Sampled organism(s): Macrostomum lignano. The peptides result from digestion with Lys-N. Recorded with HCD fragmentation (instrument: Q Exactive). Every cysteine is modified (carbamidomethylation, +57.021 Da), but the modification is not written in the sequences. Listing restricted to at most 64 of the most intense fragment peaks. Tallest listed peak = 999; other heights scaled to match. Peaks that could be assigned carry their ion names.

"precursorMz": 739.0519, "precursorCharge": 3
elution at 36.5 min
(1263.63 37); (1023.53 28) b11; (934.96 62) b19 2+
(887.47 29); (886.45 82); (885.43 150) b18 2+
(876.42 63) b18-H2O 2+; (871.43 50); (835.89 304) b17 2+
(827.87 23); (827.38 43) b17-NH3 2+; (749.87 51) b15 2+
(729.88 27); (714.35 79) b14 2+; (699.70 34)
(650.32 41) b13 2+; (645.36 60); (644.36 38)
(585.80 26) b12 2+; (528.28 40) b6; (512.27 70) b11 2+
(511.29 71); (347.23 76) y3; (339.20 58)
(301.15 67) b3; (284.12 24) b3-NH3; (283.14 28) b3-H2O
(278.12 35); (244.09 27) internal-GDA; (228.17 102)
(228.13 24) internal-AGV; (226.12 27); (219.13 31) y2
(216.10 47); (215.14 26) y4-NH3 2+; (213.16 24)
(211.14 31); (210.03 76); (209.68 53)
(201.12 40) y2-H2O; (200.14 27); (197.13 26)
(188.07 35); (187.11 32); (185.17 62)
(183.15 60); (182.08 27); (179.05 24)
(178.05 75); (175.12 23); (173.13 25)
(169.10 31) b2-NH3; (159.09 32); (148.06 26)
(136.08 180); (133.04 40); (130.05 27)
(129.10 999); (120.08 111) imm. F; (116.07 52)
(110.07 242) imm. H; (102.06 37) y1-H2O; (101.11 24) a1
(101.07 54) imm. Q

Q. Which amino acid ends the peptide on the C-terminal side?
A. T = threonine.

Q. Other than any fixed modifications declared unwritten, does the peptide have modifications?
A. No, there is none to report.

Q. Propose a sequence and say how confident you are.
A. KGDAGVSGTLHFEQAGDVVKVT (prob. 0.99)

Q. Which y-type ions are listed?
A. y2 and y3.

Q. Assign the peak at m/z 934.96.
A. The ion b19 2+ gives the peak at m/z 934.96; it corresponds to the first 19 residues (KGDAGVSGTLHFEQAGDVV), charge 2+.

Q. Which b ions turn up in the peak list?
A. b3, b6, b11, b12, b13, b14, b15, b17, b18 and b19.